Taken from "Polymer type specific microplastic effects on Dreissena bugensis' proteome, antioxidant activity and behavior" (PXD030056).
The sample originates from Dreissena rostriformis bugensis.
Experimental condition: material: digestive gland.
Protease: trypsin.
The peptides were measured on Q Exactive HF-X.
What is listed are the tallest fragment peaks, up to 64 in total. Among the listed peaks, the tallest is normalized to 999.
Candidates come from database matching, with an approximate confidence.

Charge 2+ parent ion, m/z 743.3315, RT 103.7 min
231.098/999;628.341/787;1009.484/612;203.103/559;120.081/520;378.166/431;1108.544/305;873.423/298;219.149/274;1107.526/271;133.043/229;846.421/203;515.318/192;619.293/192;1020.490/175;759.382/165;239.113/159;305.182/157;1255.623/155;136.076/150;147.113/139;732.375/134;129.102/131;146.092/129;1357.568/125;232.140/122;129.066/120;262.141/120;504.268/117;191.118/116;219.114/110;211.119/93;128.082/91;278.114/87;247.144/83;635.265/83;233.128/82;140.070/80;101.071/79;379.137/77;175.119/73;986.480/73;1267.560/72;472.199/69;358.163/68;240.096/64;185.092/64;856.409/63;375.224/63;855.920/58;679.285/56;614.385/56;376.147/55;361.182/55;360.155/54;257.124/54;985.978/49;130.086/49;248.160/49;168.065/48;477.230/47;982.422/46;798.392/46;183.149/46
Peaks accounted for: [(175.119, "y1"), (232.140, "y2"), (361.182, "y3"), (628.341, "y6"), (759.382, "y7"), (873.423, "y8"), (1020.490, "y9"), (1107.526, "y10"), (1267.560, "y11"), (219.114, "b2"), (191.118, "a2"), (120.081, "Imm-F"), (133.043, "Imm-C(cam)")]
Proposed sequence: FAC[Carbamidomethyl]SFNMPGLEGR (firm)
PTMs: carbamidomethylation on C3 | Molecular formula: C64H96N18O19S2 | Mass error: -3.8 ppm | Intensity explained: 29% | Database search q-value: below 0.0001 | Protein: Serine hydroxymethyltransferase (DPMN_127942, A0A9D4JZN4) | Precursor neutral mass: 1484.648 Da